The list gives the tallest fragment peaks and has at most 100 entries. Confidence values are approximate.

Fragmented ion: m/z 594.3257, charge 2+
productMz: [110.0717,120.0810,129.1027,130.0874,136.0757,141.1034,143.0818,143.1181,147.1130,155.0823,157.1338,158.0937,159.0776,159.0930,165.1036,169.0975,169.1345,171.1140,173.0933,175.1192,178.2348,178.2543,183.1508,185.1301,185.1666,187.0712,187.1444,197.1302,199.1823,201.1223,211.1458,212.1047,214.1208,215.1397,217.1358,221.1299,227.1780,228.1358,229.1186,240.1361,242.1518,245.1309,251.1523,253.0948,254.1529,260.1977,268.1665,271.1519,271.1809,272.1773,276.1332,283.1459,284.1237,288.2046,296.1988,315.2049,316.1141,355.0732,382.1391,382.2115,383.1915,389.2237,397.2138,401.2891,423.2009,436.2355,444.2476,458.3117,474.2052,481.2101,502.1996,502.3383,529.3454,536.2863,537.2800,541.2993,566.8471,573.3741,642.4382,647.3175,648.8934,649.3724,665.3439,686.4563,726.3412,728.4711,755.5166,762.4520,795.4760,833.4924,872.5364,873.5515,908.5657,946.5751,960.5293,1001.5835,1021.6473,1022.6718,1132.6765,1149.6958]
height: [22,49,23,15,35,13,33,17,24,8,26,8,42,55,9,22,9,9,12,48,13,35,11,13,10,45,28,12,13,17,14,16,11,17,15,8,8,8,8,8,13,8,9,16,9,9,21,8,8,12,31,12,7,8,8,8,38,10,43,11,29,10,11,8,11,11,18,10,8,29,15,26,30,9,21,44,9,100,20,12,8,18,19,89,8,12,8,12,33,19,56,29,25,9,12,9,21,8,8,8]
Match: DAEWIATLLR
Estimated confidence: 99%
Not ruled out: none
Modified residues: none
Molecular formula: C54H86N14O16
Share of listed intensity explained: 29%
Cleavages seen: 8 of 9
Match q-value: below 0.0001
Measured neutral mass: 1186.637 Da
Stretches of unproven order: D1-A2
Peak assignments:
m/z 158.0937: y1-NH3
m/z 159.0776: a2
m/z 159.0930: immonium W
m/z 175.1192: y1
m/z 187.0712: b2
m/z 271.1809: y2-NH3
m/z 288.2046: y2
m/z 316.1141: b3
m/z 401.2891: y3
m/z 502.1996: b4
m/z 502.3383: y4
m/z 573.3741: y5
m/z 686.4563: y6
m/z 872.5364: y7
m/z 1001.5835: y8
Probably co-isolated: AAATGIFQIIGHLDLIK, charge 3, m/z 594.35; its peaks: b2 143.0818, y1 147.1130, b3 214.1208, y2 260.1977, y7 795.4760, y8 908.5657, y9 1021.6473, y10 1149.6958

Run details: The sample derives from Moorella thermoacetica ATCC 39073. The proteins had been digested by trypsin. The spectra come from Orbitrap Fusion Lumos, and fragmentation was by HCD.